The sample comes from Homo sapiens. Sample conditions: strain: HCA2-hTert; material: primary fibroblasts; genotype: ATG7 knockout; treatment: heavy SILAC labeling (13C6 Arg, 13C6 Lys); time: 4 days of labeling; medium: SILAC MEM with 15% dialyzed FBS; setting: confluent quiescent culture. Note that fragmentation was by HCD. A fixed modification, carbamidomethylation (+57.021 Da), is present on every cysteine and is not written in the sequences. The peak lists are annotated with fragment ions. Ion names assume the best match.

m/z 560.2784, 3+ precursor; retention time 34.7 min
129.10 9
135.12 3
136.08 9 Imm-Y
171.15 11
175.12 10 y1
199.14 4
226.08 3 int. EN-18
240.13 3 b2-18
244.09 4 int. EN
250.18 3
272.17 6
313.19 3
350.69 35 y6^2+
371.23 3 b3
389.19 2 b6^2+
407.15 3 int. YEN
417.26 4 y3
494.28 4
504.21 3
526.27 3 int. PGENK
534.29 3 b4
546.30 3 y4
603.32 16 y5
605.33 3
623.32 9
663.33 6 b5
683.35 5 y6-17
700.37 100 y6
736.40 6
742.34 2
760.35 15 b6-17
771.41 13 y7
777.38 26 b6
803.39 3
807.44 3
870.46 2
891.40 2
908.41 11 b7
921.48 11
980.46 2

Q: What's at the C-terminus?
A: Arginine, symbol R.

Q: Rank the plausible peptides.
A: KEIYENMAPGENKR (confidence 99%)

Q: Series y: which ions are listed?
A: y1, y3, y4, y5, y6 and y7.

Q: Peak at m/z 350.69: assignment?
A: m/z: 350.69 | Ion: y6^2+ | Description: the last 6 residues (PGENKR), charge 2+